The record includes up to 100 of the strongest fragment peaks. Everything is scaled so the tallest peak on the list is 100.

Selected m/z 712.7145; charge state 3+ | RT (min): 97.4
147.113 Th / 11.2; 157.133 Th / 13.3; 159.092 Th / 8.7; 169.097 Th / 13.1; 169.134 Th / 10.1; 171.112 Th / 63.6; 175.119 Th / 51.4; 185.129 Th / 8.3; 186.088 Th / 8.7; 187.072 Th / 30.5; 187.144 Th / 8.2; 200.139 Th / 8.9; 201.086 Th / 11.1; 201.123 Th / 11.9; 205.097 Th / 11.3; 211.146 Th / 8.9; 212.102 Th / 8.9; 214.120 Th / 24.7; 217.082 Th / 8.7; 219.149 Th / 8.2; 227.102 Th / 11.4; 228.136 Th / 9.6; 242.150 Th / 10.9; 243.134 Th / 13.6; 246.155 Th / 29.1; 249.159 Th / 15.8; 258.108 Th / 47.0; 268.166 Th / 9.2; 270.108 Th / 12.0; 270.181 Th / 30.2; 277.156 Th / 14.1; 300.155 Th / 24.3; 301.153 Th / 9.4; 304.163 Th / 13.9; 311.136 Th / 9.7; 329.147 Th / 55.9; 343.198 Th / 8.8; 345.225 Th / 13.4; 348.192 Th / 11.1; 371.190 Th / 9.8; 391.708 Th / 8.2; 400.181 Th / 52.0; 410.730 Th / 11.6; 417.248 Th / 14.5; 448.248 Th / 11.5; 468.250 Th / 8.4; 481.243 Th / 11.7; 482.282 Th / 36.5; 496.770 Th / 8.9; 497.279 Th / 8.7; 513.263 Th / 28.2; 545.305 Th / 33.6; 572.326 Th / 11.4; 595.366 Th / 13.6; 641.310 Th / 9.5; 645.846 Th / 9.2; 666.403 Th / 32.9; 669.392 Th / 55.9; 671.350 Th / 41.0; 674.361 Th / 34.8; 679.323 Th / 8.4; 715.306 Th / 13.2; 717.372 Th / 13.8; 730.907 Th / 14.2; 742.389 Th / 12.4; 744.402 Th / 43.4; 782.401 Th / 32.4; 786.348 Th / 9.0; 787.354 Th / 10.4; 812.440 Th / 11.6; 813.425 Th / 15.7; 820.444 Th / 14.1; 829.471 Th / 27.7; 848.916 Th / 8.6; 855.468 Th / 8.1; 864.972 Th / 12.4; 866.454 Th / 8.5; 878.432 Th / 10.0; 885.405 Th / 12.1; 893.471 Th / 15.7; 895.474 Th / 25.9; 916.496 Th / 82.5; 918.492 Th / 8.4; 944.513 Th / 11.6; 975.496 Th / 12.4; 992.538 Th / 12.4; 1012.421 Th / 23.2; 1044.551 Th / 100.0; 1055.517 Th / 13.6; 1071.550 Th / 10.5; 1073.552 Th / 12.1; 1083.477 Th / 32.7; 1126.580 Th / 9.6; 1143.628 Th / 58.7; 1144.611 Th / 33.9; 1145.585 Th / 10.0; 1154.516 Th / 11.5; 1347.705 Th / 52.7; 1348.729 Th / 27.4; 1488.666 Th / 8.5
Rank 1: AAADAIYLGFVQSYAIHVAR, almost certain
PTMs: none
Explained intensity: 55%
Backbone bonds with an ion: 17 of 19
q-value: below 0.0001
Marked peaks: int AI-CO at 157.13, int LG at 171.11, y1 at 175.12, int AI at 185.13, int AD at 187.07, int VQ-CO at 200.14, int GF at 205.10, b3 at 214.12, int VQ at 228.14, y2 at 246.16, int IY-CO at 249.16, int AAD at 258.11, int IY at 277.16, int DAI at 300.16, a4 at 301.15, b4-H2O at 311.14, b4 at 329.15, y3 at 345.23, int AIY at 348.19, int ADAI at 371.19, b5 at 400.18, int YLGF at 481.24, y4 at 482.28, b6 at 513.26, y10^2+ at 572.33, y5 at 595.37, y11^2+ at 645.85, y6 at 666.40, y12^2+ at 674.36, y13^2+ at 730.91, y14^2+ at 812.44, y7 at 829.47, y16-H2O^2+ at 895.47, y8 at 916.50, b10-H2O at 975.50, y9 at 1044.55, y10-NH3 at 1126.58, y10 at 1143.63, y12 at 1347.71
Apparently also in the isolation window: KPELDAQLVAESIAQQLER/3 at m/z 713.38, with y2 at 304.16, y3 at 417.25, y4 at 545.31, y6 at 744.40, b7 at 782.40, y8 at 944.51, y9 at 1073.55

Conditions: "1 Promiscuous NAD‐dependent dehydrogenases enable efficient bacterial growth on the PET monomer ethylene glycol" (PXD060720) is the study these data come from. The sample is from Paracoccus denitrificans SD1. Sample conditions: material: cells. Enzyme: trypsin. Fragmentation by HCD; spectra measured on Orbitrap Exploris 480.